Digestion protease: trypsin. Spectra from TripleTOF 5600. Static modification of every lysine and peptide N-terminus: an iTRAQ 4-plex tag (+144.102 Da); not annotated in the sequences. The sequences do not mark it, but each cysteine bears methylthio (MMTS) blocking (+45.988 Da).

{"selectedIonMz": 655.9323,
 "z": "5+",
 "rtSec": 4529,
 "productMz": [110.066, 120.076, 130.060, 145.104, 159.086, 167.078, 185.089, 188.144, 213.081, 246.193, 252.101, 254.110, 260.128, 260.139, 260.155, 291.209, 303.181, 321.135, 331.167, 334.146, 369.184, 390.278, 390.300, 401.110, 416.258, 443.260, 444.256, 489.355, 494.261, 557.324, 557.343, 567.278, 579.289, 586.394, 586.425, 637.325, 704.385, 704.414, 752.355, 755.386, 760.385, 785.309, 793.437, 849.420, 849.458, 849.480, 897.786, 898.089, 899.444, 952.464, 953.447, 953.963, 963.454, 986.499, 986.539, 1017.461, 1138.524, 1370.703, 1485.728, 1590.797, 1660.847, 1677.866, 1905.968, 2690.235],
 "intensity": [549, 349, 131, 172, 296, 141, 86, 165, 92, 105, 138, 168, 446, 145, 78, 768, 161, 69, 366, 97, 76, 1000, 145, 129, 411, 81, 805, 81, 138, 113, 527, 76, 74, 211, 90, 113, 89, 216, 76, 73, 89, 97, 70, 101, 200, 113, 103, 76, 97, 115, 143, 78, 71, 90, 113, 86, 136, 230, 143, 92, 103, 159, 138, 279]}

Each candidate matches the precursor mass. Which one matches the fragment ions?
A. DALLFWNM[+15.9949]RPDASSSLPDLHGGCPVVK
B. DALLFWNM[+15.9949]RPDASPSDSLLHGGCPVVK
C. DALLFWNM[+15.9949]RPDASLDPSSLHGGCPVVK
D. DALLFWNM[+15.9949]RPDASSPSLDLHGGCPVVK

It is C, DALLFWNM[+15.9949]RPDASLDPSSLHGGCPVVK. Matches (b and y ions) = 14 for A, 14 for B, 17 for C and 14 for D.

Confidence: confident, 98%
Ions assigned: 291.209 y_1+ | 390.278 y_2+ | 489.355 y_3+ | 586.394 y_4+ | 849.458 y_7+ | 986.499 y_8+ | 637.325 y_11++ | 1370.703 y_12+ | 1485.728 y_13+ | 567.278 y_24^5 | 260.139 b_1+ | 331.167 b_2+ | 444.256 b_3+ | 557.343 b_4+ | 704.414 b_5+ | 760.385 b_11++ | 1590.797 b_12+ | 2690.235 b_23+ | 986.539 b_7-H2O+ | 303.181 a_2+ | 416.258 a_3+ | 579.289 int PSSLHG